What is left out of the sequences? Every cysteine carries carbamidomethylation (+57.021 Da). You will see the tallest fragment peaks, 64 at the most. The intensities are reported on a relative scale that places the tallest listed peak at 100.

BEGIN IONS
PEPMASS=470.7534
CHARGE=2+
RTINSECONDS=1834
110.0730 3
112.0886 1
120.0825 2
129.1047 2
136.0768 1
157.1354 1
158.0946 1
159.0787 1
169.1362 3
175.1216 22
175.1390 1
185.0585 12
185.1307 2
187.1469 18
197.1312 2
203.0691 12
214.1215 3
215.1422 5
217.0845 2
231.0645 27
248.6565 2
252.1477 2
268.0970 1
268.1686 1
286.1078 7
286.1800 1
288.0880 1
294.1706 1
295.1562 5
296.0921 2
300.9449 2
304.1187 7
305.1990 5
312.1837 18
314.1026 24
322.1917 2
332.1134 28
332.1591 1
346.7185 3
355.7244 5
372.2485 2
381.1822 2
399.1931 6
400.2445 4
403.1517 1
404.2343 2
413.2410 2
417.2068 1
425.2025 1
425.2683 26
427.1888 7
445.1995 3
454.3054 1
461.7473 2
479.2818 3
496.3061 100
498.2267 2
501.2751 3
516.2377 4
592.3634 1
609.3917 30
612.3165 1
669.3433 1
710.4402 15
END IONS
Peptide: DDTIAIHR (confidence 99%)
Mods: none | Monoisotopic mass: 939.4774 Da | Error: +15.8 ppm | Intensity explained: 86% | Backbone bonds with an ion: 7 of 7 | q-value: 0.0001 | Protein: Ribonuclease M5 (rnmV, A0A1D2L0G5) | Taxon: Brochothrix thermosphacta | Measured neutral mass: 939.492 Da | Residues the ladder does not order: none
Fragment ions:
H immonium: 110.0730
R-NH3 immonium: 112.0886
int IA-CO: 157.1354
y(1)-NH3: 158.0946
y(1): 175.1216
int IA: 185.1307
int TI-CO: 187.1469
int TI-H2O: 197.1312
a(2): 203.0691
int TI: 215.1422
int DT: 217.0845
b(2): 231.0645
y(4)++: 248.6565
int TIA-H2O: 268.1686
int TIA: 286.1800
y(2)-H2O: 294.1706
y(2)-NH3: 295.1562
a(3): 304.1187
y(5)++: 305.1990
y(2): 312.1837
b(3)-H2O: 314.1026
int AIH: 322.1917
b(3): 332.1134
y(6)-H2O++: 346.7185
y(6)++: 355.7244
y(7)-H2O++: 404.2343
y(7)++: 413.2410
a(4): 417.2068
y(3): 425.2683
b(4)-H2O: 427.1888
b(4): 445.1995
prec-H2O++: 461.7473
y(4)-NH3: 479.2818
y(4): 496.3061
b(5)-H2O: 498.2267
b(5): 516.2377
y(5)-NH3: 592.3634
y(5): 609.3917
y(6): 710.4402

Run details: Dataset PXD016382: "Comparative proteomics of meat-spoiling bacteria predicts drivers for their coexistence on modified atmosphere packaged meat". The protease here was trypsin. Fragmentation: HCD; instrument: Q Exactive HF-X.